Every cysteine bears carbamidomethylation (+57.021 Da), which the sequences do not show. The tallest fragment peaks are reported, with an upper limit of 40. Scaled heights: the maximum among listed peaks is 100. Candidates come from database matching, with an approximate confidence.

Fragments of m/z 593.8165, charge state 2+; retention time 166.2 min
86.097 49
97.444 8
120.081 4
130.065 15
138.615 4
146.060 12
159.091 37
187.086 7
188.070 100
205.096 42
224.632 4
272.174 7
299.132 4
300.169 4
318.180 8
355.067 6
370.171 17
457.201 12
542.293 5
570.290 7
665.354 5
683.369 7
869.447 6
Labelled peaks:
| m/z | ion |
|---|---|
| 86.097 | imm. L/I |
| 159.091 | imm. W |
| 187.086 | y1-H2O |
| 205.096 | y1 |
| 299.132 | int. PSN |
| 300.169 | y2-H2O |
| 318.180 | y2 |
| 370.171 | int. PSNA |
| 457.201 | b5 |
| 542.293 | a6 |
| 570.290 | b6 |
| 665.354 | b7-H2O |
| 683.369 | b7 |
| 869.447 | b8 |
Proposed peptide: SPSNAILWLW
Reliability: 0.99
PTMs: none; Chemical formula: C58H83N13O14; Calculated monoisotopic mass: 1185.6182 Da; Error: +0.2 ppm; Matched intensity: 57%; Backbone bonds with an ion: 5 of 9; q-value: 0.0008; Termini: one end was not made by the enzyme; Order not shown by the fragments: S1-A5

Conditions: The protease here was trypsin. Acquired on Q Exactive Plus.